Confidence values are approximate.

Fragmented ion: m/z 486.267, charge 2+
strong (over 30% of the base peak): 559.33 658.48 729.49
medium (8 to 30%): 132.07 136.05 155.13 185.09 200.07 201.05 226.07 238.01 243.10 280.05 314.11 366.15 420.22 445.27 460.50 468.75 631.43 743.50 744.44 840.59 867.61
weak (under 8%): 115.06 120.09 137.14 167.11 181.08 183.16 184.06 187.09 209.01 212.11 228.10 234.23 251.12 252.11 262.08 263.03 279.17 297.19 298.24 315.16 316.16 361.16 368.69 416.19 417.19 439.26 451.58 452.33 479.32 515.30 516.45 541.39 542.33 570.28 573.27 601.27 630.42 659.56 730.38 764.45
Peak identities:
ion	m/z
y6	729.49
y5	658.48
y4	559.33
b2-NH3	226.07
b2	243.10
y1	185.09
y4++ or y2-H2O	280.05
y3	445.27
b3	314.11
y4-NH3	542.33
b3-NH3	297.19
y2	298.24
y1-H2O	167.11
y6 M+1	730.38
immonium F	120.09
y5 M+1	659.56
Possible sequences: {"NQAVNFLR[Label:13C(6)15N(4)]": "99%"}
Modified residues: a heavy SILAC label on R8
Monoisotopic mass: 970.5224 Da
Explained intensity: 47%
Bonds covered: 6 of 7
From protein: Charged multivesicular body protein 1b (CHMP1B, Q7LBR1)
Taxon: Homo sapiens
Measured neutral mass: 970.519 Da
Order not shown by the fragments: N1-Q2

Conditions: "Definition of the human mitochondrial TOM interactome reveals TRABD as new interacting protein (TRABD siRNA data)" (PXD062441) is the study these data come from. Organism(s): Homo sapiens. Recorded for this sample: strain: HEK293 Flp-In T-REx; material: whole cell lysate; medium: SILAC DMEM high glucose with 10% dialyzed FBS; time: 72 h after siRNA transfection; silac mix: TRABD siRNA versus non-targeting siRNA. Proteins were digested with trypsin. Fragmentation: HCD; instrument: Orbitrap Ascend. Fragment tolerance: 0.5 m/z.